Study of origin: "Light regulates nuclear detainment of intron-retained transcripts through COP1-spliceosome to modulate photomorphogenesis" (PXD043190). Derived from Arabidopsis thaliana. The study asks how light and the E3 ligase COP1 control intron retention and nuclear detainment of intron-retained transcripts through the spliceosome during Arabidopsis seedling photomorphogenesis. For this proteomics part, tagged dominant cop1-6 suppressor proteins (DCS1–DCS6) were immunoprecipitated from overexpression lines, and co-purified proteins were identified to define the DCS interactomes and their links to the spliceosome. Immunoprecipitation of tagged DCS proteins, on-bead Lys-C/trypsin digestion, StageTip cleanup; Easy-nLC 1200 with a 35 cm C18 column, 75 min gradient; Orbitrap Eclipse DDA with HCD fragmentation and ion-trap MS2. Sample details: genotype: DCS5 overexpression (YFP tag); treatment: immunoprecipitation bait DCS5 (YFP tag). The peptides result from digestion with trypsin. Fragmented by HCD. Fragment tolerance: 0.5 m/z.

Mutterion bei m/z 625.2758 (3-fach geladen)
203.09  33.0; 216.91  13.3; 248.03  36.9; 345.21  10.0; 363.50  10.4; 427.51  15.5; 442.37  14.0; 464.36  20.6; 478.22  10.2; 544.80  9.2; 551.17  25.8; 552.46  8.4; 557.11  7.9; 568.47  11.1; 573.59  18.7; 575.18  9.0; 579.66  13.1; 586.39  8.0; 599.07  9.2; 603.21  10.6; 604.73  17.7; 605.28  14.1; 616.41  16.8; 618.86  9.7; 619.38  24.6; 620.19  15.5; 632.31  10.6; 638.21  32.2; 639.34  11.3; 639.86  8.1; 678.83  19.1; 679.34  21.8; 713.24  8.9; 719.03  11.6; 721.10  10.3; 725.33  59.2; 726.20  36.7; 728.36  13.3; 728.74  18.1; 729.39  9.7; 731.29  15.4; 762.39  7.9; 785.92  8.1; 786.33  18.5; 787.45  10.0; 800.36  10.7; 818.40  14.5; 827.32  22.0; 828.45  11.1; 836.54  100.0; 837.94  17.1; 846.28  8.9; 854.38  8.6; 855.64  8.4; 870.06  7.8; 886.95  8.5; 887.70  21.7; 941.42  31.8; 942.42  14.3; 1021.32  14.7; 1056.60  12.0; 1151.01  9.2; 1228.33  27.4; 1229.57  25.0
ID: TTTDVKDGDSESSSSETK
Certainty: 0.99
Other possibilities: none found
Modifications: none
Theoretical neutral mass: 1872.8072 Da
Precursor mass error: -0.9 ppm
Matched intensity: 47%
Bonds covered: 15 of 17
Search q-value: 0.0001
What each peak is: {"836.54": "y16++", "725.33": "y7", "248.03": "y2", "203.09": "b2", "638.21": "y6", "941.42": "y9", "1228.33": "y12", "551.17": "y5", "464.36": "y4", "678.83": "y13++", "786.33": "y15++", "728.74": "y14++", "818.40": "b8", "942.42": "y9 isotope", "639.34": "y6 isotope", "800.36": "b8-H2O", "618.86": "b12++", "575.18": "b11++", "854.38": "y8", "886.95": "y17++", "557.11": "y11++"}